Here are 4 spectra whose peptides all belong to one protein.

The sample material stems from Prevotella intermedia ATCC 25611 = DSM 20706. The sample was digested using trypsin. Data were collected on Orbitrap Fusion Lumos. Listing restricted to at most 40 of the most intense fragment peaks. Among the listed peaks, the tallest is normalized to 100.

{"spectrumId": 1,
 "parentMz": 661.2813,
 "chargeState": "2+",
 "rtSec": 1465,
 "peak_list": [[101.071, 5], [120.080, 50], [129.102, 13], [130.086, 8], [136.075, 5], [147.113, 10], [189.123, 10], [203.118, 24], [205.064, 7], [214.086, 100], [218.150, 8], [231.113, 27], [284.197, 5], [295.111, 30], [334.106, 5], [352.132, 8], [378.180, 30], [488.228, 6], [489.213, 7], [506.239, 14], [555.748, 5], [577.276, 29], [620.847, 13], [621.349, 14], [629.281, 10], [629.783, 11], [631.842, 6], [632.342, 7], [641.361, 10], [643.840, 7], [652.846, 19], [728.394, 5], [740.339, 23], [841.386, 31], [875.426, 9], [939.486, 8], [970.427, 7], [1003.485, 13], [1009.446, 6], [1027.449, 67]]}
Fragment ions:
147.11 y1 +K
218.15 y2 +A
378.18 y3 +C(cam)
506.24 y4 +Q
577.28 y5 +A
740.34 y6 +Y
841.39 y7 +T
970.43 y8 +E
1027.45 y9 +G
295.11 b2 +FM(ox)
352.13 b3 +G
129.10 y1-H2O
130.09 y1-NH3
488.23 y4-H2O
489.21 y4-NH3
1009.45 y9-H2O
231.11 b2-CH4SO
629.28 precursor-CH4SO(2+)
205.06 M(ox)G internal
334.11 M(ox)GE internal
101.07 immonium Q
120.08 immonium F
136.08 immonium Y
629.78 precursor-CH4SO(2+) iso1
Call: FM(ox)GETYAQC(cam)AK
Reliability: 99%

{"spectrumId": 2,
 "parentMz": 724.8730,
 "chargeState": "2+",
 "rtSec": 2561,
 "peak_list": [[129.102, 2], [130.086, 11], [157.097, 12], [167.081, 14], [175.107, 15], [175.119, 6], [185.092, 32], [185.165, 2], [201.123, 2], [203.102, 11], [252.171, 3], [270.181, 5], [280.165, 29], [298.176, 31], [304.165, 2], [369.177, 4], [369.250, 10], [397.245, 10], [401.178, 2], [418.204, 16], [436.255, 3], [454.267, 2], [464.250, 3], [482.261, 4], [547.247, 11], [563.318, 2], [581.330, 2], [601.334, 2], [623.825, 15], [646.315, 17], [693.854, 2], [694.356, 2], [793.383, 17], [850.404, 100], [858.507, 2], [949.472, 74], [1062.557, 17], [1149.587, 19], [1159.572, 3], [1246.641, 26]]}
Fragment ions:
175.12 y1 +R
304.17 y2 +E
418.20 y4 +GG
547.25 y5 +E
646.32 y6 +V
793.38 y7 +F
850.40 y8 +G
949.47 y9 +V
1062.56 y10 +I
1149.59 y11 +S
1246.64 y12 +P
623.83 y12(2+)
203.10 b2 +TT
401.18 y4-NH3
185.09 b2-H2O
369.18 b4-H2O
482.26 b5-H2O
581.33 b6-H2O
175.11 a2
129.10 VG-CO internal
157.10 VG internal
201.12 SI internal
270.18 IVG internal
280.17 PSI-H2O internal
298.18 PSI internal
397.25 PSIV internal
454.27 PSIVG internal
601.33 PSIVGF internal
Call: TTPSIVGFVEGGER
Reliability: 99%

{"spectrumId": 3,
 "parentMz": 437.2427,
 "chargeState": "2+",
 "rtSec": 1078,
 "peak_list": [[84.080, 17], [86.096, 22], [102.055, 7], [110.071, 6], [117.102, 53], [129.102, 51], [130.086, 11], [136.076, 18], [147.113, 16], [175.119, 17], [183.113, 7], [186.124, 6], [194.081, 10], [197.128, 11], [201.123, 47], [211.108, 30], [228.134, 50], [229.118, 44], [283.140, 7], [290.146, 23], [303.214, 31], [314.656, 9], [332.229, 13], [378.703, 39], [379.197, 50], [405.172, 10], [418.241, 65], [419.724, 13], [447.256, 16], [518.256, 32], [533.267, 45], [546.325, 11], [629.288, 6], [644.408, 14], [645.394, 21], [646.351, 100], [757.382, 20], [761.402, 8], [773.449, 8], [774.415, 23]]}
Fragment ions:
147.11 y1 +K
303.21 y2 +R
418.24 y3 +D
533.27 y4 +D
646.35 y5 +I
774.42 y6 +Q
228.13 b2 +VQ
129.10 y1-H2O
130.09 y1-NH3
757.38 y6-NH3
378.70 y6-H2O(2+)
379.20 y6-NH3(2+)
211.11 b2-NH3
201.12 ID-CO internal
229.12 ID internal
84.08 immonium K-NH3
86.10 immonium L/I
Call: VQIDDRK
Reliability: 99%

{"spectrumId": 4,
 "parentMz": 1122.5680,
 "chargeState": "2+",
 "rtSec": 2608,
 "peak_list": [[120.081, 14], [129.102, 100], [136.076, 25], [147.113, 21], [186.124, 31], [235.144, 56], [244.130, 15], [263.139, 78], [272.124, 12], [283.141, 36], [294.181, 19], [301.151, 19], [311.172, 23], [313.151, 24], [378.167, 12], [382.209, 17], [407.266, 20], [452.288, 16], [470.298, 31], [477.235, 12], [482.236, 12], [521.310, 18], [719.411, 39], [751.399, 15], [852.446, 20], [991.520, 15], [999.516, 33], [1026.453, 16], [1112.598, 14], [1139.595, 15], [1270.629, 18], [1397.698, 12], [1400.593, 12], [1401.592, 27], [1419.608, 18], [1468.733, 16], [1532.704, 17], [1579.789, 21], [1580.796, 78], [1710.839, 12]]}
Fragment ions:
147.11 y1 +K
407.27 y3 +FL
521.31 y4 +N
751.40 y6 +TE
852.45 y7 +T
999.52 y8 +F
1112.60 y9 +I
470.30 b4
129.10 y1-H2O
1397.70 y12-CH4SO
1468.73 y13-CH4SO
1710.84 y15-CH4SO
452.29 b4-H2O
120.08 immonium F
Call: IDKLNQADSM(ox)IFTTENFLK
Reliability: 99%

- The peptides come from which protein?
  Chaperone protein DnaK (dnaK, A0A2G8I9B2).

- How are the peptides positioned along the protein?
  TTPSIVGFVEGGER (35-48), FMGETYAQCAK (72-82), VQIDDRK (100-106), IDKLNQADSMIFTTENFLK (528-546).

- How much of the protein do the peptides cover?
  The coverage comes to 51 of 633 residues, or 8%.